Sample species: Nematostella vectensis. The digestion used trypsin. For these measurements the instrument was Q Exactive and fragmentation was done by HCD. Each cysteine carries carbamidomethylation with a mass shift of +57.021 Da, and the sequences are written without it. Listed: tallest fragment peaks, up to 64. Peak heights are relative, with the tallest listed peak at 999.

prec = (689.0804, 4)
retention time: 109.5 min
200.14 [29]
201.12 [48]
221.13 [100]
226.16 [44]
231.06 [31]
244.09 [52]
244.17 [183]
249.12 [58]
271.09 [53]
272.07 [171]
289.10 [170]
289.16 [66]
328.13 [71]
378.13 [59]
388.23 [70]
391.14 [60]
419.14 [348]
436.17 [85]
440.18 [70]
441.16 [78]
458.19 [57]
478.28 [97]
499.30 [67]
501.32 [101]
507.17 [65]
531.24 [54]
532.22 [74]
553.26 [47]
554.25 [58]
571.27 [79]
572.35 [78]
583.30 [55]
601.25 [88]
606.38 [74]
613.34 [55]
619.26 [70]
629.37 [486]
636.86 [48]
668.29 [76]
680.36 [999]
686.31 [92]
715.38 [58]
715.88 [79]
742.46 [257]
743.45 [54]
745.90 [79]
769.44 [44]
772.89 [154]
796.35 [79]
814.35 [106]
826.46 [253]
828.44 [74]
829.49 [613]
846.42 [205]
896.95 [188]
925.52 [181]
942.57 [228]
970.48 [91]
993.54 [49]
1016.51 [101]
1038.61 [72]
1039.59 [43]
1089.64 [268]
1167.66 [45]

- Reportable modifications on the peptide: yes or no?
  No modifications to list.

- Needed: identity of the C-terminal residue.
  It is lysine (K).

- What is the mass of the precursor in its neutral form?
  Computed: 2752.292 Da. Method: (m/z − 1.00728) × 4.

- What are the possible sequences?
  QVDDIDQFTFDDFEIVGYKPHPK (0.99)

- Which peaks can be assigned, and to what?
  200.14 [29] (a(2))
201.12 [48] (unknown)
221.13 [100] (unknown)
226.16 [44] (y(2)-H2O)
231.06 [31] (unknown)
244.09 [52] (unknown)
244.17 [183] (y(2))
249.12 [58] (unknown)
271.09 [53] (unknown)
272.07 [171] (unknown)
289.10 [170] (unknown)
289.16 [66] (unknown)
328.13 [71] (unknown)
378.13 [59] (int FDD)
388.23 [70] (unknown)
391.14 [60] (unknown)
419.14 [348] (unknown)
436.17 [85] (unknown)
440.18 [70] (b(4)-H2O)
441.16 [78] (b(4)-NH3)
458.19 [57] (b(4))
478.28 [97] (y(4))
499.30 [67] (unknown)
501.32 [101] (unknown)
507.17 [65] (int DDFE)
531.24 [54] (unknown)
532.22 [74] (unknown)
553.26 [47] (b(5)-H2O)
554.25 [58] (b(5)-NH3)
571.27 [79] (b(5))
572.35 [78] (unknown)
583.30 [55] (unknown)
601.25 [88] (unknown)
606.38 [74] (y(5))
613.34 [55] (unknown)
619.26 [70] (unknown)
629.37 [486] (unknown)
636.86 [48] (unknown)
668.29 [76] (b(6)-H2O)
680.36 [999] (unknown)
686.31 [92] (b(6))
715.38 [58] (y(12)(2+))
715.88 [79] (y(12)(2+) M+1)
742.46 [257] (unknown)
743.45 [54] (unknown)
745.90 [79] (unknown)
769.44 [44] (y(6))
772.89 [154] (y(13)(2+))
796.35 [79] (b(7)-H2O)
814.35 [106] (b(7))
826.46 [253] (y(7))
828.44 [74] (unknown)
829.49 [613] (unknown)
846.42 [205] (y(14)(2+))
896.95 [188] (y(15)(2+))
925.52 [181] (y(8))
942.57 [228] (unknown)
970.48 [91] (y(16)(2+))
993.54 [49] (unknown)
1016.51 [101] (unknown)
1038.61 [72] (y(9))
1039.59 [43] (unknown)
1089.64 [268] (unknown)
1167.66 [45] (y(10))

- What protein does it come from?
  Thymidylate synthase (NEMVEDRAFT_v1g227987, A7RH38), residues 277 to 299.